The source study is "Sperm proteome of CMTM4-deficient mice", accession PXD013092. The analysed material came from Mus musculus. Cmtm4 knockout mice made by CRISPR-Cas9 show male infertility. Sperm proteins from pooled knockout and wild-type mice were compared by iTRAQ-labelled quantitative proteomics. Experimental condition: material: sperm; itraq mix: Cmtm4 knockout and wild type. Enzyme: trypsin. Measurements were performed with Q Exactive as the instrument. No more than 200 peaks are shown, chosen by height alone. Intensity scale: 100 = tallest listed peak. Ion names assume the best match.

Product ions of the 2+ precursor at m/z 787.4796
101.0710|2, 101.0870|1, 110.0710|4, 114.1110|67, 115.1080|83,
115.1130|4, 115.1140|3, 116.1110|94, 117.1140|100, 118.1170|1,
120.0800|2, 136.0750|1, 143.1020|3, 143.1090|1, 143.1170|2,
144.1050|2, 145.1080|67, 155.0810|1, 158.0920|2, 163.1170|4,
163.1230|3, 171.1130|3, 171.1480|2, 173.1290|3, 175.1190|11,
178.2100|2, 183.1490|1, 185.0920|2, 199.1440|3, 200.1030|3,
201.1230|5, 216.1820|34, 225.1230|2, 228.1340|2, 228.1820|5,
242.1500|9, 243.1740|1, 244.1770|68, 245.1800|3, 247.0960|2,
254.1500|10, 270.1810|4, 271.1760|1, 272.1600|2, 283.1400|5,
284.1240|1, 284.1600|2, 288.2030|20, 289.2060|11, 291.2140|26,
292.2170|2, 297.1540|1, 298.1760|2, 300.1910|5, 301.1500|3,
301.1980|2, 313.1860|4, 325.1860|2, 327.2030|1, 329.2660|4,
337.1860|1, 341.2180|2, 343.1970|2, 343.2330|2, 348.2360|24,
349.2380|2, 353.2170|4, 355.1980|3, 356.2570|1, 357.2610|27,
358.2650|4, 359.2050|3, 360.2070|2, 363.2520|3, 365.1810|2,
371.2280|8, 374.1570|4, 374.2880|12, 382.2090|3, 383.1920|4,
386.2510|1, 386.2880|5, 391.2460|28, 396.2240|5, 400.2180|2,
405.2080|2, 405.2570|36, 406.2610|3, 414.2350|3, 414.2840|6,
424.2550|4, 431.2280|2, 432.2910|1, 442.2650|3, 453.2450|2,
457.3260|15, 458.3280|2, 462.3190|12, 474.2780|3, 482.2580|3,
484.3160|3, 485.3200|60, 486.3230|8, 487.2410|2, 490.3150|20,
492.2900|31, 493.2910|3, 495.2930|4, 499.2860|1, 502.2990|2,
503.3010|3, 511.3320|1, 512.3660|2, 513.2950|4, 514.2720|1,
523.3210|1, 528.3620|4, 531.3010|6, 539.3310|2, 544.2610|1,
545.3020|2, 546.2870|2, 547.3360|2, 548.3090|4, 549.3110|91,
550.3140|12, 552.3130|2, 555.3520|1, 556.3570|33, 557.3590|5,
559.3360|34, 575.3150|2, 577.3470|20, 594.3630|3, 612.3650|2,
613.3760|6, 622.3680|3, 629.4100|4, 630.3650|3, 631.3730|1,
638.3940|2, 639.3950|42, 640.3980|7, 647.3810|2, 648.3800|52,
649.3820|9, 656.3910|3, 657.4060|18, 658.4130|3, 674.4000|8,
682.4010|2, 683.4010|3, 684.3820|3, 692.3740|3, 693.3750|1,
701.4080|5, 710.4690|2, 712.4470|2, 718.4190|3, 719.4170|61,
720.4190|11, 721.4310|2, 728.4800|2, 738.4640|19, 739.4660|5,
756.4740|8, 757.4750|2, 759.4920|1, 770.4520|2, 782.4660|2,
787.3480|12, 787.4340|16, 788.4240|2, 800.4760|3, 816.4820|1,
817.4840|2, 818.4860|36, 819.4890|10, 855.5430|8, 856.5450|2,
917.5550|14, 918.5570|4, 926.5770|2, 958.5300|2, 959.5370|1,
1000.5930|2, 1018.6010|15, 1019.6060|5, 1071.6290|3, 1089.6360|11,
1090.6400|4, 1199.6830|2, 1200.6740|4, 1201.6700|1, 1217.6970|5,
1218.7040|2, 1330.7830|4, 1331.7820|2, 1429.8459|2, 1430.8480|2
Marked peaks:
101.0710  imm. Q
114.1110  reporter
115.1080  reporter
115.1130  reporter
115.1140  reporter
116.1110  reporter
117.1140  reporter
118.1170  reporter iso1
143.1170  int VA-28
145.1080  intact tag
171.1130  int VA
171.1480  int VV-28
173.1290  int TV-28
199.1440  int VV
200.1030  int QA
201.1230  int TV
216.1820  a_1
228.1340  int AVG
242.1500  int LQ
244.1770  b_1
245.1800  b_1 iso1
254.1500  int ATV-18
270.1810  int VVA
272.1600  int ATV
283.1400  int QAT-18
291.2140  y_1
292.2170  y_1 iso1
300.1910  int TVV
301.1500  int QAT
313.1860  int LQA
327.2030  int VAVG
329.2660  a_2
348.2360  y_2
349.2380  y_2 iso1
357.2610  b_2
358.2650  b_2 iso1
371.2280  int ATVV
400.2180  int QATV
405.2570  y_3
406.2610  y_3 iso1
414.2350  int LQAT
457.3260  a_3
458.3280  a_3 iso1
474.2780  y_4-18
485.3200  b_3
486.3230  b_3 iso1
492.2900  y_4
493.2910  y_4 iso1
528.3620  a_4
531.3010  y_5-18
539.3310  b_4-17
549.3110  y_5
550.3140  y_5 iso1
556.3570  b_4
557.3590  b_4 iso1
629.4100  a_5
630.3650  y_6-18
631.3730  y_6-18 iso1
639.3950  b_5-18
640.3980  b_5-18 iso1
648.3800  y_6
649.3820  y_6 iso1
657.4060  b_5
658.4130  b_5 iso1
701.4080  y_7-18
719.4170  y_7
720.4190  y_7 iso1
728.4800  a_6
738.4640  b_6-18
739.4660  b_6-18 iso1
756.4740  b_6
757.4750  b_6 iso1
800.4760  y_8-18
818.4860  y_8
819.4890  y_8 iso1
855.5430  b_7
856.5450  b_7 iso1
917.5550  y_9
918.5570  y_9 iso1
926.5770  b_8
1000.5930  y_10-18
1018.6010  y_10
1019.6060  y_10 iso1
1071.6290  y_11-18
1089.6360  y_11
1090.6400  y_11 iso1
1199.6830  y_12-18
1200.6740  y_12-17
1201.6700  y_12-17 iso1
1217.6970  y_12
1218.7040  y_12 iso1
1330.7830  y_13
1331.7820  y_13 iso1
What it could be:
#1 (+144.10)-VLQATVVAVGSGGK(+144.10), probability 99%
Molecular formula: C64[13C]6H124N18[15N]2O20
Error: +0.2 ppm
Cleavages seen: 13 of 13
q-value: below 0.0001
Neutral mass: 1572.945 Da
Stretches of unproven order: none